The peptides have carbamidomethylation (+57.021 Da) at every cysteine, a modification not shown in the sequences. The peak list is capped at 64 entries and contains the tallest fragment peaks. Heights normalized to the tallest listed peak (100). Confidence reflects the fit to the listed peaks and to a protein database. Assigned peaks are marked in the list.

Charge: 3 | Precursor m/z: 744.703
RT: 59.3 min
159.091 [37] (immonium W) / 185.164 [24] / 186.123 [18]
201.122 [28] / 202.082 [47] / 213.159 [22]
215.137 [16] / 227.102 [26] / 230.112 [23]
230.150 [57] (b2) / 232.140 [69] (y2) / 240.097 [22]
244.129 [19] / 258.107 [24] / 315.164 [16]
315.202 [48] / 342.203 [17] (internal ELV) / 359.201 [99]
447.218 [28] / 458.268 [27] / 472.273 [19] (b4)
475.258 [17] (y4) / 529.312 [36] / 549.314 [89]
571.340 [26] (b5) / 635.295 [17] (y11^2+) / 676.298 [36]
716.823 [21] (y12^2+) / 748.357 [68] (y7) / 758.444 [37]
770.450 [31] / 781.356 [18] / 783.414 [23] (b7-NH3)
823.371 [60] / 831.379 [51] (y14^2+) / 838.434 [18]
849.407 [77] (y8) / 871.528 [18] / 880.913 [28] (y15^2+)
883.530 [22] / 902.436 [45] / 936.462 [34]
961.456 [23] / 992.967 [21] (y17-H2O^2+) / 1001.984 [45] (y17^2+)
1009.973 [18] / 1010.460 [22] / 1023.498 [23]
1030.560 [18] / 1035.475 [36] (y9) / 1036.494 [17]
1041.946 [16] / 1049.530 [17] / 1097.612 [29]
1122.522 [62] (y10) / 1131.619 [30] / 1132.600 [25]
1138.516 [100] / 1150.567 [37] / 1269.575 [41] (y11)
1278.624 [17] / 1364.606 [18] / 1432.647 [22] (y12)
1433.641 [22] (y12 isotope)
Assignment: TKELVTQYFSWTGTDKDGR
Conf.: secure, 99%
Chemical formula: C99H150N26O33; Backbone bonds with an ion: 11 of 18
Further peaks fit a co-eluting peptide: EQVTM(ox)LQIAVPSR, 2+, precursor 744.40. Ions: 258.107 [b2] | 359.201 [y3] | 458.268 [y4] | 529.312 [y5] | 770.450 [y7] | 883.530 [y8] | 1131.619 [y10]

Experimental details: Species of origin: Nasonia vitripennis. The proteins underwent trypsin digestion. Instrument of acquisition: Q Exactive HF.